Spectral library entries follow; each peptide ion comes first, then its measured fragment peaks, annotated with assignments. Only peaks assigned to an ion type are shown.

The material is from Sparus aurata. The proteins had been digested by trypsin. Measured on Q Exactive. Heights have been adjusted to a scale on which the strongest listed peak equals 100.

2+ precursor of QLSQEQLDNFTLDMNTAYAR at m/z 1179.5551
(175.118; 19) = y1,
(216.097; 28) = int. SQ,
(246.155; 33) = y2,
(409.218; 20) = y3,
(480.254; 32) = y4,
(581.303; 37) = y5,
(826.386; 82) = y7,
(924.441; 26) = b8-H2O,
(941.413; 100) = y8,
(1054.494; 71) = y9,
(1155.546; 77) = y10,
(1302.614; 42) = y11,
(1303.619; 45) = y11+i,
(1416.652; 54) = y12,
(1531.684; 74) = y13,
(1644.756; 39) = y14,
(1645.769; 58) = y14+i
Posterior probability: 99%

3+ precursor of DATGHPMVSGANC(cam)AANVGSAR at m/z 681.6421
(175.119; 29) = y1,
(186.087; 28) = int. AN,
(198.087; 11) = int. SGA-H2O,
(216.097; 10) = int. SGA,
(229.130; 11) = y2-NH3,
(275.080; 10) = int. NC(cam),
(390.209; 65) = y4,
(482.197; 33) = b5,
(489.277; 29) = y5,
(603.319; 73) = y6,
(649.769; 14) = b13(2+),
(674.355; 100) = y7,
(745.393; 84) = y8,
(809.360; 29) = b8,
(905.425; 24) = y9,
(953.413; 18) = b10,
(1019.476; 17) = y10,
(1024.450; 35) = b11,
(1138.495; 13) = b12
Posterior probability: 99%